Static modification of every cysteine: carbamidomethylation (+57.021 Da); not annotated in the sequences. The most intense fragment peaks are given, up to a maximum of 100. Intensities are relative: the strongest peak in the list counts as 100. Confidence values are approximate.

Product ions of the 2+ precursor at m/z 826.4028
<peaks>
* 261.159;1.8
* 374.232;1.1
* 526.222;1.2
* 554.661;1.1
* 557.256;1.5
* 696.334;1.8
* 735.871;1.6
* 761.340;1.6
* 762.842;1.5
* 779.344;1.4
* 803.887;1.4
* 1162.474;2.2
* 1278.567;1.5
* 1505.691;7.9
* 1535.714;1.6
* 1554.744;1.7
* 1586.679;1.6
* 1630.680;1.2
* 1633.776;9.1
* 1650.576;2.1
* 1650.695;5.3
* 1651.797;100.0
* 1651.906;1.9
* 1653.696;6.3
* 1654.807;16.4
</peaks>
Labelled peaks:
261.159,y2 +NK
1554.744,y13
557.256,b5
526.222,b9^2+
1278.567,b11 +QV
696.334,b12^2+ +L
1505.691,b13 +N
1162.474,b10-NH3
1651.797,prec
Suggested sequence: PSKDEEHNNQVLNK
Conf.: 90%
Next best: none in contention
Precursor error: -3.1 ppm | Matched intensity: 68% | Bonds covered: 6 of 13 | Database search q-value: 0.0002 | Species: Escherichia coli | Precursor neutral mass: 1650.791 Da | Residues whose order the peaks leave open: S2-E5, E6-N9, Q10-V11

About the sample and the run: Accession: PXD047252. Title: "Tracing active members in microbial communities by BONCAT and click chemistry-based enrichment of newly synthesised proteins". Organisms in this study: Saccharomyces cerevisiae and Escherichia coli str. K-12 substr. W3110. Sample conditions: extract: newly synthesised protein eluate (amino acid-blocked streptavidin beads). Digested with trypsin. Tandem mass spectra were obtained on Bruker Daltonics timsTOF series.